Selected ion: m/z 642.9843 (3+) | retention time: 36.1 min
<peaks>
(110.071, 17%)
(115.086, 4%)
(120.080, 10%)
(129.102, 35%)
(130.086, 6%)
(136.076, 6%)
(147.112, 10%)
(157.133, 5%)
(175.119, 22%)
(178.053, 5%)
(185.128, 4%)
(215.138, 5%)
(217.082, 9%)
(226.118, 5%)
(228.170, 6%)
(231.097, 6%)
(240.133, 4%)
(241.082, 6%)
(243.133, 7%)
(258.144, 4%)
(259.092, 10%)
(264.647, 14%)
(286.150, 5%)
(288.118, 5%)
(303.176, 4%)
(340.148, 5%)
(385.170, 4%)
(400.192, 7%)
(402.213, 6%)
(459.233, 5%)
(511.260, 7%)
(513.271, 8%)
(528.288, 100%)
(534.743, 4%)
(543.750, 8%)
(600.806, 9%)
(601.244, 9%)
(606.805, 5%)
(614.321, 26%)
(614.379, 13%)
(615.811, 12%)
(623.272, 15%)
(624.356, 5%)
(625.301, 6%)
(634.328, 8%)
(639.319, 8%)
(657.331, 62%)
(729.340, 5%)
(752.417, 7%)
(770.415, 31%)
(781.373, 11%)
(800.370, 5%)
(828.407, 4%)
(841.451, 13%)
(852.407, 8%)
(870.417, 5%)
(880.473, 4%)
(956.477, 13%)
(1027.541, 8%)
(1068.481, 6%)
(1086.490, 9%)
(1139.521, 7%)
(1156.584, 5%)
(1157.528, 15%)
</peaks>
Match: EEVKPSEATDAIEPQQR (secure)
PTMs: none | Molecular formula: C80H131N23O32 | Precursor error: -1.0 ppm | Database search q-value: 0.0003 | Precursor neutral mass: 1925.931 Da
Matched peaks:
<peaks>
(110.071, 17%) "n/a"
(115.086, 4%) "n/a"
(120.080, 10%) "n/a"
(129.102, 35%) "n/a"
(130.086, 6%) "n/a"
(136.076, 6%) "n/a"
(147.112, 10%) "n/a"
(157.133, 5%) "int. AI-CO"
(175.119, 22%) "y1"
(178.053, 5%) "n/a"
(185.128, 4%) "int. AI"
(215.138, 5%) "int. IE-CO"
(217.082, 9%) "int. SE"
(226.118, 5%) "int. PQ"
(228.170, 6%) "int. VK"
(231.097, 6%) "a2"
(240.133, 4%) "n/a"
(241.082, 6%) "b2-H2O"
(243.133, 7%) "int. IE"
(258.144, 4%) "n/a"
(259.092, 10%) "b2"
(264.647, 14%) "y4²⁺"
(286.150, 5%) "y2-NH3"
(288.118, 5%) "int. SEA"
(303.176, 4%) "y2"
(340.148, 5%) "b3-H2O"
(385.170, 4%) "int. PSEA"
(400.192, 7%) "b7²⁺"
(402.213, 6%) "n/a"
(459.233, 5%) "n/a"
(511.260, 7%) "y4-NH3"
(513.271, 8%) "n/a"
(528.288, 100%) "y4"
(534.743, 4%) "b10-H2O²⁺"
(543.750, 8%) "b10²⁺"
(600.806, 9%) "n/a"
(601.244, 9%) "int. PSEATD"
(606.805, 5%) "n/a"
(614.321, 26%) "n/a"
(614.379, 13%) "n/a"
(615.811, 12%) "n/a"
(623.272, 15%) "n/a"
(624.356, 5%) "n/a"
(625.301, 6%) "n/a"
(634.328, 8%) "n/a"
(639.319, 8%) "y5-H2O"
(657.331, 62%) "y5"
(729.340, 5%) "n/a"
(752.417, 7%) "n/a"
(770.415, 31%) "y6"
(781.373, 11%) "b7-H2O"
(800.370, 5%) "n/a"
(828.407, 4%) "n/a"
(841.451, 13%) "y7"
(852.407, 8%) "b8-H2O"
(870.417, 5%) "b8"
(880.473, 4%) "n/a"
(956.477, 13%) "y8"
(1027.541, 8%) "n/a"
(1068.481, 6%) "b10-H2O"
(1086.490, 9%) "b10"
(1139.521, 7%) "b11-H2O"
(1156.584, 5%) "n/a"
(1157.528, 15%) "b11"
</peaks>

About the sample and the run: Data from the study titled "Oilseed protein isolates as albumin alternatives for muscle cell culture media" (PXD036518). Sample conditions: organism: Brassica napus; material: rapeseed protein isolate; extract: alkaline extraction, acid precipitation, soluble at pH 7.2, ultrafiltration 3 kDa. Proteins were proteolysed with trypsin. Acquisition: HCD on Orbitrap Exploris 480.